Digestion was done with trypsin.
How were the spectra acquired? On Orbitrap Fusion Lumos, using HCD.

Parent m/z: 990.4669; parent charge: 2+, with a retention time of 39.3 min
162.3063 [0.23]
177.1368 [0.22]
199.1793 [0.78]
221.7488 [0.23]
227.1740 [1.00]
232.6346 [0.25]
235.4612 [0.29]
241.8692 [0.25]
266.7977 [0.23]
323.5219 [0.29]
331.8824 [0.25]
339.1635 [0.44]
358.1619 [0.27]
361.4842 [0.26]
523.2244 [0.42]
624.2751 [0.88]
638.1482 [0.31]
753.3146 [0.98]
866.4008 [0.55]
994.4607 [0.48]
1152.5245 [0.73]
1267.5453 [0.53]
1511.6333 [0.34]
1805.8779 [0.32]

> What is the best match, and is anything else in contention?
LILEDEDGTQLETSC(cam)TR
Reliability: 0.99

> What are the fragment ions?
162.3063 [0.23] ?
177.1368 [0.22] ?
199.1793 [0.78] a2
221.7488 [0.23] ?
227.1740 [1.00] b2
232.6346 [0.25] ?
235.4612 [0.29] ?
241.8692 [0.25] ?
266.7977 [0.23] ?
323.5219 [0.29] ?
331.8824 [0.25] ?
339.1635 [0.44] ?
358.1619 [0.27] internal-LED
361.4842 [0.26] ?
523.2244 [0.42] y4
624.2751 [0.88] y5
638.1482 [0.31] ?
753.3146 [0.98] y6
866.4008 [0.55] y7
994.4607 [0.48] y8
1152.5245 [0.73] y10
1267.5453 [0.53] y11
1511.6333 [0.34] y13
1805.8779 [0.32] ?

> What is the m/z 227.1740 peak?
The annotation at m/z 227.1740 is b2, which stands for the first 2 residues (LI), charge 1+.

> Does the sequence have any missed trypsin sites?
Count: 0.